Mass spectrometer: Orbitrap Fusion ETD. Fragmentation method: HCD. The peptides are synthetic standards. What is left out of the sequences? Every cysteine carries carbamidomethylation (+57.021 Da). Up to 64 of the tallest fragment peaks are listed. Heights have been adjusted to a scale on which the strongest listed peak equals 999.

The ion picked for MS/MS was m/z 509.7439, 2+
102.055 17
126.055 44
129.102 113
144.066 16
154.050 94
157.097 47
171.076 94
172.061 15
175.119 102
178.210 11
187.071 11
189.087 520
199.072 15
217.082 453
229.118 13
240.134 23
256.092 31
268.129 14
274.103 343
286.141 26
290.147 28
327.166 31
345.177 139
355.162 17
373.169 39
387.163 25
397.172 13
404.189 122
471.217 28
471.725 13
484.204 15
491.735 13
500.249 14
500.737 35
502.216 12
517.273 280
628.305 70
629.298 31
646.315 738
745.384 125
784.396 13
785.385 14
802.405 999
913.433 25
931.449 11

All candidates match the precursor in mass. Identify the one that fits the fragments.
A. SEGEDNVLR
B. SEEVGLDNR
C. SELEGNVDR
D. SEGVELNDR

Candidate D: SEGVELNDR. The counts of b and y ions that match are 6 for A, 7 for B, 6 for C and 12 for D.

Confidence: near certain
Annotated peaks:
mz,ion
802.41,y7
646.32,y5
189.09,a2
217.08,b2
274.10,b3
517.27,y4
345.18,a4
745.38,y6
404.19,y3
129.10,internal GV-CO
175.12,y1
628.31,y5-H2O
157.10,internal GV
373.17,b4
500.74,prec-H2O++
256.09,b3-H2O
629.30,y5-H2O M+1
290.15,y2
286.14,internal EGV
387.16,y3-NH3
913.43,y8-H2O
355.16,b4-H2O
102.06,Imm-E
484.20,b5-H2O
199.07,b2-H2O
500.25,y4-NH3
268.13,internal EGV-H2O
785.39,y7-NH3
784.40,y7-H2O
229.12,internal VE
502.22,b5
187.07,internal EG
931.45,y8